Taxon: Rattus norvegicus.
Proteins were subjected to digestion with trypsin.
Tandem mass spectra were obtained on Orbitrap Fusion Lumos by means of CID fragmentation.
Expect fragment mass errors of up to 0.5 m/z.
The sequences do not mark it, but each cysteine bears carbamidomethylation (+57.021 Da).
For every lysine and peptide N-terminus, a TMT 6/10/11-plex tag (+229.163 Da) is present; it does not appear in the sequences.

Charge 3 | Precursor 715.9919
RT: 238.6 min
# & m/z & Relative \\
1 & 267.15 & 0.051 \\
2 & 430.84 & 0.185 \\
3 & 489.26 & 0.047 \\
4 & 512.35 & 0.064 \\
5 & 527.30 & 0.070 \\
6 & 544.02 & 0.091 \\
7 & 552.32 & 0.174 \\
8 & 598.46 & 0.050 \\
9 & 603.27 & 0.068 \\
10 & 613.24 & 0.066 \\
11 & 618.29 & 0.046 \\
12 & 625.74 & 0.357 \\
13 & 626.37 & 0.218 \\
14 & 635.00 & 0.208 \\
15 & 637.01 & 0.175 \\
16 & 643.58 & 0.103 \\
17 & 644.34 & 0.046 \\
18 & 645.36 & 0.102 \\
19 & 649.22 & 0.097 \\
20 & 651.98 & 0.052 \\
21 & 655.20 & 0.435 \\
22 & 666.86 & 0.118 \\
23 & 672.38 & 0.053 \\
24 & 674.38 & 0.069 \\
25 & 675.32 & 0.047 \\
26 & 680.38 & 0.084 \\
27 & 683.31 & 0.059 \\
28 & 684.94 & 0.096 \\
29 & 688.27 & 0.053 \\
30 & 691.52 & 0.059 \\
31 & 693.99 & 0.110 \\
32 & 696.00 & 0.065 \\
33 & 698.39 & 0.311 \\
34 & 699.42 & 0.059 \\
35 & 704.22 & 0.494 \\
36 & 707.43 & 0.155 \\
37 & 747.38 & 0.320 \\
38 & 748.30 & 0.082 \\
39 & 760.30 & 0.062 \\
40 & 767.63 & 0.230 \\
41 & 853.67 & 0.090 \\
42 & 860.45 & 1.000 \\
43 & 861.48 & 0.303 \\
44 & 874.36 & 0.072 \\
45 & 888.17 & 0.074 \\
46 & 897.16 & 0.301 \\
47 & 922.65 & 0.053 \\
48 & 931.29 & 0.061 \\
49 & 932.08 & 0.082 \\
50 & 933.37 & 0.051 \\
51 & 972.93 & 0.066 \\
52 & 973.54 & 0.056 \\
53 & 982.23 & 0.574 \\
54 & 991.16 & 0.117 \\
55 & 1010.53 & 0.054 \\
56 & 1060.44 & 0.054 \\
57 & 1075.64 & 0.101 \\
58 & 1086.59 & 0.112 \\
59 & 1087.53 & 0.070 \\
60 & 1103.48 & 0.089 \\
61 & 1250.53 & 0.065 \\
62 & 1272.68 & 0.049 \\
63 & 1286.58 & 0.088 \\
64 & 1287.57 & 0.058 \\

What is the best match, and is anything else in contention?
{"CVEELPEWNFDGSSTF": "near certain, 99%"}

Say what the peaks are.
y2 267.15
b5++ 430.84
b2 489.26
b7++ 544.02
y6 613.24
b3 618.29
b8++ 637.01
b9-H2O++ 684.94
b9++ 693.99
b4 747.38
b4 M+1 748.30
y7 760.30
b10++ 767.63
b12++ 853.67
b5 860.45
b5 M+1 861.48
y8 874.36
b13++ 897.16
b15-H2O++ 982.23
b15++ 991.16
y9 1060.44
b7 1086.59
b7 M+1 1087.53
b8 1272.68
y11 1286.58
y11 M+1 1287.57

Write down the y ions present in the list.
y2, y6, y7, y8, y9 and y11.

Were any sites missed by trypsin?
No missed sites.